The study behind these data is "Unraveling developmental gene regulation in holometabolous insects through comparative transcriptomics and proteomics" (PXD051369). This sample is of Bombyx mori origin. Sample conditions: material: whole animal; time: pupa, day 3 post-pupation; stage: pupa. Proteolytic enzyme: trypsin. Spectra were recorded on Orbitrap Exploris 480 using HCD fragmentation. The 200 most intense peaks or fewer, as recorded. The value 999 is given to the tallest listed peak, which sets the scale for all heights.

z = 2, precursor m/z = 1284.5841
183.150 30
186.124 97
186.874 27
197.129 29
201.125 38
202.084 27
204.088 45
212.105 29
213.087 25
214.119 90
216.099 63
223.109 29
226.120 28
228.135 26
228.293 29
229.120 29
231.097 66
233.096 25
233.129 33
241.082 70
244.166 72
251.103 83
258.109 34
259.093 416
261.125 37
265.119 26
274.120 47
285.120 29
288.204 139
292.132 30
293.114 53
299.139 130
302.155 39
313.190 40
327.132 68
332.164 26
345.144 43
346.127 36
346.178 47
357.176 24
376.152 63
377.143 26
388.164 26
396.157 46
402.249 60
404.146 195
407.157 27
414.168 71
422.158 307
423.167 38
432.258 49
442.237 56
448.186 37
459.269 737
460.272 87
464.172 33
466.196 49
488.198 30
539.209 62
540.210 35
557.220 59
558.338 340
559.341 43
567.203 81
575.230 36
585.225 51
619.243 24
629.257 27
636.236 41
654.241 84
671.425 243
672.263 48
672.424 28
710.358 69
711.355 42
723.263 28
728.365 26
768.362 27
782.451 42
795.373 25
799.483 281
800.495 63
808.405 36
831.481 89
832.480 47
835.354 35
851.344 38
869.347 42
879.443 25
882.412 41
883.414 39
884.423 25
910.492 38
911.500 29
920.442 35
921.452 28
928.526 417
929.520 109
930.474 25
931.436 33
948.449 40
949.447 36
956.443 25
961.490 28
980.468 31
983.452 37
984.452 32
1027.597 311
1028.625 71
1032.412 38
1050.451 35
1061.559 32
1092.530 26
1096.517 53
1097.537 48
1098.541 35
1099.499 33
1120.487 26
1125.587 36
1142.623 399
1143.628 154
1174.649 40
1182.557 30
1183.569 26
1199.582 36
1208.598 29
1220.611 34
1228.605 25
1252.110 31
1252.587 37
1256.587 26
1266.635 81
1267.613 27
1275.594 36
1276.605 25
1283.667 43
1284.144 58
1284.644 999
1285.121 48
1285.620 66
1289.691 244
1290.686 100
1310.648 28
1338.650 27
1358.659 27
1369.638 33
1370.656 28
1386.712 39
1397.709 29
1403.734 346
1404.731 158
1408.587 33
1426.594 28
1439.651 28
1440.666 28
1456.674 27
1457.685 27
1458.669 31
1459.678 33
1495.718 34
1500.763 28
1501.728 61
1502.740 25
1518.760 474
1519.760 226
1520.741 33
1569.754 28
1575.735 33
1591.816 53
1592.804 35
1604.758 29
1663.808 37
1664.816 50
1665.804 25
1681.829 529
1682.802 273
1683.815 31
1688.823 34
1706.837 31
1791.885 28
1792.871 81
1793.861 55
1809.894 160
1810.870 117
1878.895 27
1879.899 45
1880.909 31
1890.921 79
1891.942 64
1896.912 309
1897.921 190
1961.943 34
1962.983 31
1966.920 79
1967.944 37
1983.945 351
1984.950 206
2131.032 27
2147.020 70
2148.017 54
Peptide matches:
#1 EEYYSSQYDNFDVEQLVGNLR [firm, 99%]
PTMs: none; Calculated monoisotopic mass: 2567.1452 Da; Precursor mass error: +3.3 ppm; Protein match: Chemosensory protein 8 (692620, Q3LB97); Protein positions: 19-39; Neutral mass: 2567.154 Da; Order not fixed by the main ion series: L20-R21
Fragment ions: y(2) 288.20, y(3) 402.25, y(4) 459.27, y(5) 558.34, y(6) 671.43, y(7) 799.48, y(8) 928.53, y(9) 1027.60, y(10) 1142.62, y(11) 1289.69, y(12) 1403.73, y(13) 1518.76, y(14) 1681.83, y(15) 1809.89, y(16) 1896.91, y(17) 1983.95, y(18) 2147.02, b(2) 259.09, b(3) 422.16, b(4) 585.23, y(7)-17 782.45, y(10)-17 1125.59, y(12)-17 1386.71, y(13)-18 1500.76, y(13)-17 1501.73, y(14)-18 1663.81, y(14)-17 1664.82, y(15)-18 1791.89, y(15)-17 1792.87, y(16)-18 1878.90, y(16)-17 1879.90, y(17)-17 1966.92, b(2)-18 241.08, b(3)-18 404.15, b(5)-18 654.24, a(2) 231.10, parent-18^2 1275.59, internal VE-28 201.13, internal SQ 216.10, internal YS-28 223.11, internal NL 228.14, internal VE 229.12, internal YS-18 233.10, internal YS 251.10, internal EQ 258.11, internal EY-28 265.12, internal QY 292.13, internal EY 293.11, internal VEQ 357.18, internal YYS-18 396.16, internal QYD 407.16, internal YYS 414.17, internal YSSQ 466.20, internal YDNF 540.21, y(4) M+1 460.27, y(5) M+1 559.34, y(6) M+1 672.42, y(10) M+1 1143.63, y(11) M+1 1290.69, y(12) M+1 1404.73, y(13)-17 M+1 1502.74, y(13) M+1 1519.76, y(15)-17 M+1 1793.86, y(16)-17 M+1 1880.91, y(16) M+1 1897.92, y(17) M+1 1984.95, y(18) M+1 2148.02